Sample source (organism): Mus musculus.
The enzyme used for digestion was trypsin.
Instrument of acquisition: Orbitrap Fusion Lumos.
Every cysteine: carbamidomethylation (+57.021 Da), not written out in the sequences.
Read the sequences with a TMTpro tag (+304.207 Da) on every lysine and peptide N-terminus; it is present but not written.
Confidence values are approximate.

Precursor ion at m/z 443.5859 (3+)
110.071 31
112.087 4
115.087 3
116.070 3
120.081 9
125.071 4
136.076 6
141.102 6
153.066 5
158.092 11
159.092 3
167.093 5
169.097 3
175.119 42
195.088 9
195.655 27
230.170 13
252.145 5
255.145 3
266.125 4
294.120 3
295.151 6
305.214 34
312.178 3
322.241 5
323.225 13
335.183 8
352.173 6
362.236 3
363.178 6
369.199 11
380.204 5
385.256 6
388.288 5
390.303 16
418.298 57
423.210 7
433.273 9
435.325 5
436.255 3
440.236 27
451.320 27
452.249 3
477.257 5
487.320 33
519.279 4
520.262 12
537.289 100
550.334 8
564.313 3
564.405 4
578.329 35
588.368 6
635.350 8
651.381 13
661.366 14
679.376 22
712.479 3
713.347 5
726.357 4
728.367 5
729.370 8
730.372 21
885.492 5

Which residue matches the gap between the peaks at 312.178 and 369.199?
They sit 57.021 apart, and that matches glycine (G) (residue mass 57.021).

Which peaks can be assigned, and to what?
y1 at 175.119; y2 at 312.178; y3 at 369.199; y4 at 440.236; y5 at 537.289; b1 at 418.298; b2 at 578.329; b3 at 679.376; y1-NH3 at 158.092; y2-NH3 at 295.151; y3-NH3 at 352.173; y4-NH3 at 423.210; y5-NH3 at 520.262; b3-H2O at 661.366; a1 at 390.303; a2 at 550.334; a3 at 651.381; PA-CO internal at 141.102; GH-CO internal at 167.093; PA internal at 169.097; GH internal at 195.088; AGH internal at 266.125; PAGH internal at 363.178; imm H at 110.071; imm R-NH3 at 112.087; tag ion at 305.214

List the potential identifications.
{"ICTLPAGHR": 0.99}

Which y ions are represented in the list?
y1, y2, y3, y4 and y5.